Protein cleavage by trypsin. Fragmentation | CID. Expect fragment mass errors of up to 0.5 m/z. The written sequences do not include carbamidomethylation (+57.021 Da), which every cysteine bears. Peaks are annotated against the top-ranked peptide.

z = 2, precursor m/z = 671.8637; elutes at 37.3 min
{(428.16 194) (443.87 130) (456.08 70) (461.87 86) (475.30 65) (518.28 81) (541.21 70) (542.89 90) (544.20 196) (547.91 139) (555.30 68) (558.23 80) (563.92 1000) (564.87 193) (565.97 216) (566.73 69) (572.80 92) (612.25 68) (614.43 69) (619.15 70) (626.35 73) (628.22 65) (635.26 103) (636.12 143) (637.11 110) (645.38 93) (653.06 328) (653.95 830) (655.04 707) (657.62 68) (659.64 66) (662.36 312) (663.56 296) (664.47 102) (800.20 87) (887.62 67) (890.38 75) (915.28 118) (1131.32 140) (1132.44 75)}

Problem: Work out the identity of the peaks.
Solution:
428.16: y4
541.21: y5
612.25: y6
800.20: y8
563.92: y12(2+)
628.22: y13(2+)
456.08: b5
542.89: b6
915.28: b10
619.15: y13-H2O(2+)

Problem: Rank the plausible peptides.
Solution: SEPAASSTALPAIK (firm)

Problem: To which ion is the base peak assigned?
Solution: The peak at m/z 563.92 belongs to y12(2+), i.e. the last 12 residues (PAASSTALPAIK), charge 2+.

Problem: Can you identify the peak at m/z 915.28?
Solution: Peak at m/z 915.28, assigned b10: the first 10 residues (SEPAASSTAL), charge 1+.

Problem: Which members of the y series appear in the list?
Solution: y4, y5, y6, y8, y12 and y13.

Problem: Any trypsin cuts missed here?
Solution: Missed sites: 0.